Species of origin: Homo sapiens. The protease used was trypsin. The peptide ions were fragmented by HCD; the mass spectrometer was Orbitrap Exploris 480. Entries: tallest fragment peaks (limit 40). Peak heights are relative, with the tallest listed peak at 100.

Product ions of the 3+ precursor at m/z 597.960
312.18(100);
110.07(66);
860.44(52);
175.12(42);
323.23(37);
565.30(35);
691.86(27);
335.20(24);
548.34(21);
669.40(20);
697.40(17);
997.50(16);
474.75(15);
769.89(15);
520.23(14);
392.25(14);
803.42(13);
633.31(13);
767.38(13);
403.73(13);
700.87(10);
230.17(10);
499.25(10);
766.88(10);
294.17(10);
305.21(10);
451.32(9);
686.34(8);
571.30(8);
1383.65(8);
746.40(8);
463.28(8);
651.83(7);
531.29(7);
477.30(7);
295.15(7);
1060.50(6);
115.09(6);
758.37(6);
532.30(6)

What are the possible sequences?
(tmtpro)-SHS(ph)VHGGLLGAGC(cam)R
Match confidence: near certain

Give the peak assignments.
175.12: y1
520.23: y5
633.31: y6
746.40: y7
803.42: y8
860.44: y9
997.50: y10
499.25: y10++
392.25: b1
651.83: y13-H3PO4++
697.40: b4-H3PO4
474.75: b7-H3PO4++
531.29: b8-H3PO4++
565.30: precursor-H3PO4+++
110.07: H immonium
305.21: cleaved tag

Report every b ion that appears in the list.
b1.

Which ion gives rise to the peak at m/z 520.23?
m/z 520.23 corresponds to y5, i.e. the last 5 residues (GAGCR), charge 1+.

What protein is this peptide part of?
Leucine-rich repeat and fibronectin type-III domain-containing protein 4 (LRFN4, Q6PJG9), residues 608 to 621.